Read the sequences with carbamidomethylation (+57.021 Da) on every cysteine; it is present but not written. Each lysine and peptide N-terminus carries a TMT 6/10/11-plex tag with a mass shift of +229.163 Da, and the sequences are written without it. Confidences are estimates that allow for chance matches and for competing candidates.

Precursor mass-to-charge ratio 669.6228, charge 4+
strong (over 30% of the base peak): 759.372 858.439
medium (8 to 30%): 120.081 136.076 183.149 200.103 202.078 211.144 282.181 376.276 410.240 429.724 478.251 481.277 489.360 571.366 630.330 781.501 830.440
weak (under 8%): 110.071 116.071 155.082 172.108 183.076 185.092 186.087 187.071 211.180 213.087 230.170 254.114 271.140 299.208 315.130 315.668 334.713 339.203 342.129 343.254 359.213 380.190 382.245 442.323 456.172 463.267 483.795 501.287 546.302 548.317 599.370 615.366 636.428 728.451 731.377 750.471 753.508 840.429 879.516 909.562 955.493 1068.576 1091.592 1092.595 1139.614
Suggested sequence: LVEPIQGEAGVYVPDENFLK (prob. 99%)
Calculated mass: 2674.4624 Da
Error: -0.1 ppm
From protein: ornithine aminotransferase (rocD, A0AAD0YWK2)
Cleavage: one end was not made by the enzyme
Order taken from the database: P4-I5, G7-V13, P14-D15
Fragment ions: 376.276 (y1+), 571.366 (b3+), 489.360 (y2+), 136.076 (imm(Y)), 781.501 (b5+), 120.081 (imm(F)), 230.170 (tag ion), 1092.595 (y7+ 13C), 1091.592 (y7+), 636.428 (y3+), 442.323 (b2+), 909.562 (b6+), 343.254 (b1+), 753.508 (a5+), 750.471 (y4+), 546.302 (y7++), 879.516 (y5+)

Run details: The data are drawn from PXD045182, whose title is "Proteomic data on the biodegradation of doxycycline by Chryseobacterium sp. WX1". Derived from Chryseobacterium sp. P567. The sample: strain: WX1; material: cells; time: 24 h; medium: doxycycline degradation medium. Cleaved with trypsin. Instrument: Orbitrap Exploris 480 (fragmentation by HCD).